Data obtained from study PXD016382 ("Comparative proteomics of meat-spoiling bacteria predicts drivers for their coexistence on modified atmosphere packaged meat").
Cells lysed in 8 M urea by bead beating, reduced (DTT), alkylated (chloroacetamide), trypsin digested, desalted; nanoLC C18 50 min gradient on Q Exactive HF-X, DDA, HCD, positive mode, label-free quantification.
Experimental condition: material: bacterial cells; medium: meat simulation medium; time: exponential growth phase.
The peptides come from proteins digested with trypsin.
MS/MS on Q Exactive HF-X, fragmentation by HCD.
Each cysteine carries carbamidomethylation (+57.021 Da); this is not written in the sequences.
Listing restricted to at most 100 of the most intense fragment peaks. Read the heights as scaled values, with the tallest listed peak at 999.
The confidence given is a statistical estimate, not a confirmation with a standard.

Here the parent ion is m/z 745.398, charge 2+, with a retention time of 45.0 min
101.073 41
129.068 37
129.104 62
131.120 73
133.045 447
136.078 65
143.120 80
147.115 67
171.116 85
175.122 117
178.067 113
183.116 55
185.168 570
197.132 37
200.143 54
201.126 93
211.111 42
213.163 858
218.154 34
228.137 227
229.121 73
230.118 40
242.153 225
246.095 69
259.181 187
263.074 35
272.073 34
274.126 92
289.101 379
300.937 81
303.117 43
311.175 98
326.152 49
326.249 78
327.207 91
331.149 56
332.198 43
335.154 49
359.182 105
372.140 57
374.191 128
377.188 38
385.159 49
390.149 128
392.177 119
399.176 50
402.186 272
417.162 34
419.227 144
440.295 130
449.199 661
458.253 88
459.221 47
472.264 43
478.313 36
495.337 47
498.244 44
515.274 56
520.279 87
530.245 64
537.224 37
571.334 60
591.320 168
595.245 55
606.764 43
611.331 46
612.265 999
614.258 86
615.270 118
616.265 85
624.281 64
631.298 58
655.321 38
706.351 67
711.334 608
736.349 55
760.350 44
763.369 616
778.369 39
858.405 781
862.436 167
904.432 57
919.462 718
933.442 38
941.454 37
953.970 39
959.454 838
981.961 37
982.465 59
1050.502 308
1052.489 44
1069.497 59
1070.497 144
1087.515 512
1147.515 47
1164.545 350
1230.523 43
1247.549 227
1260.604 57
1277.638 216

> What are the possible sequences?
* IVINMGVGDATSNAK	99%

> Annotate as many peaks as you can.
b2 at 213.163, y10 at 919.462, y8 at 763.369, a2 at 185.168, y12 at 1164.545, y11 at 1050.502, internal-NMGV at 402.186, y13 at 1277.638, y6 at 591.320, y9 at 862.436, y4 at 419.227, b4 at 440.295, internal-INM at 359.182, y2-NH3 at 201.126, internal-VIN at 327.207, internal-VINM at 458.253, y5 at 520.279, b3 at 326.249, y1 at 147.115, y7 at 706.351, y1-H2O at 129.104, b5 at 571.334, y13-NH3 at 1260.604, y2-H2O at 200.143, y12-NH3 at 1147.515, b6-NH3 at 611.331, y3 at 332.198, internal-NMG at 303.117, y2 at 218.154

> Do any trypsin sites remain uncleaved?
None present.

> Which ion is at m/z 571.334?
m/z 571.334 is labelled b5, which refers to the first 5 residues (IVINM), charge 1+.